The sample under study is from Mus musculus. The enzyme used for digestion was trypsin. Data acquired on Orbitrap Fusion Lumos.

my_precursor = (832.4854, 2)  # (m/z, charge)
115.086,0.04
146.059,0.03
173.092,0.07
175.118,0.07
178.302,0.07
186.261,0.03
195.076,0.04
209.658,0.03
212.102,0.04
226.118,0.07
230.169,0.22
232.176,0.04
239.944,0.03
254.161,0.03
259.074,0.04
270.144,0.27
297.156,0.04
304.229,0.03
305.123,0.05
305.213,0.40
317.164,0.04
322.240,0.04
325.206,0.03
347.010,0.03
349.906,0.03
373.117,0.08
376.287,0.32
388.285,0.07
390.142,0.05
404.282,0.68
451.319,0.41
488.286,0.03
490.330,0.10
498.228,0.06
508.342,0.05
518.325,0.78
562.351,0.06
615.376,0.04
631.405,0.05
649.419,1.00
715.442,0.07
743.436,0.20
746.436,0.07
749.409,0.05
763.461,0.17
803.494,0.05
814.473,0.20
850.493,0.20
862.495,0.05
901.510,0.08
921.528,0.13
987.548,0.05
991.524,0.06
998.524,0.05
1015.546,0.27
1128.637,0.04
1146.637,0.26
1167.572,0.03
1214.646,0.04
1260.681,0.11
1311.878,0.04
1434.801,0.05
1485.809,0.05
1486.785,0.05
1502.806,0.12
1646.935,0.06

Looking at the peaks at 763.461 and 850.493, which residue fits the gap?
The peaks are 87.032 apart, matching serine (S) with residue mass 87.032.

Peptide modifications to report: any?
Yes. Reportable: a TMTpro tag on the N-terminus and a TMTpro tag on K10.

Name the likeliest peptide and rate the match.
  (+304.21)-VNPQASNPTK(+304.21) (confident, 99%)

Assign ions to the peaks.
212.102: int(NP), 226.118: int(PQ), 297.156: int(PQA), 305.213: tag ion, 376.287: a1, 404.282: b1, 451.319: y1, 490.330: a2, 498.228: int(PQASN), 518.325: b2, 615.376: b3, 631.405: y3-H2O, 649.419: y3, 715.442: a4, 743.436: b4, 746.436: y4-NH3, 763.461: y4, 814.473: b5, 850.493: y5, 901.510: b6, 921.528: y6, 987.548: a7, 998.524: b7-NH3, 1015.546: b7, 1128.637: y8-H2O, 1146.637: y8, 1260.681: y9